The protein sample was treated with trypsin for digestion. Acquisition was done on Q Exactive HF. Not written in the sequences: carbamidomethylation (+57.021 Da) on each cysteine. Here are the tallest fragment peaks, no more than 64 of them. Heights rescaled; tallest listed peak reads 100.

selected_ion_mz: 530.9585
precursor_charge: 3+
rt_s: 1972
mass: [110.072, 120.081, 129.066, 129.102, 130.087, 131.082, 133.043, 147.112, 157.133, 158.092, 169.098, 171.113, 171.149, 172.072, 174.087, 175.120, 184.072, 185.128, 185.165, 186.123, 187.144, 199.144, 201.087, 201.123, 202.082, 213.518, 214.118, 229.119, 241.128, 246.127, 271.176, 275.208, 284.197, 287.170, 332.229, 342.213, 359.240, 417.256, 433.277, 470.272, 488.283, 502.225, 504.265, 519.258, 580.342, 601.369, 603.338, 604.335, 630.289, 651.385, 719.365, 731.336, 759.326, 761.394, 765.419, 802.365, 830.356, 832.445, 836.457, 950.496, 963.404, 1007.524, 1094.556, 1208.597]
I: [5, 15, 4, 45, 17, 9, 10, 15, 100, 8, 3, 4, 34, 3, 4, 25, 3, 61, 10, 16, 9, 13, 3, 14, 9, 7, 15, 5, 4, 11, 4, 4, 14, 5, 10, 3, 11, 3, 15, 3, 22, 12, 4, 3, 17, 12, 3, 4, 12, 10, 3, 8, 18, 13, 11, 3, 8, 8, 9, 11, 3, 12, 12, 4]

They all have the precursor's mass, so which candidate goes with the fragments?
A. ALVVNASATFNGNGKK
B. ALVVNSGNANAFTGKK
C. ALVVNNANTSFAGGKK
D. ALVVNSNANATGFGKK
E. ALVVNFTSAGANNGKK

B
Matched b and y ions by option: 7 for A, 15 for B, 7 for C, 9 for D and 8 for E.

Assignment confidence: 99%
Peak annotations:
- 157.13: a2
- 185.13: b2
- 129.10: y1-H2O
- 171.15: internal VV-CO
- 580.34: y5
- 130.09: y1-NH3
- 186.12: internal GK
- 147.11: y1
- 120.08: Imm-F
- 433.28: y4
- 214.12: internal VN
- 284.20: b3
- 199.14: internal VV
- 1007.52: y10
- 1094.56: y11
- 765.42: y7
- 950.50: y9
- 651.39: y6
- 332.23: y3
- 202.08: internal NS
- 836.46: y8
- 287.17: internal TGK
- 174.09: internal NS-CO
- 275.21: y2
- 1208.60: y12
- 504.27: y10^2
- 184.07: internal NS-H2O
- 172.07: internal GN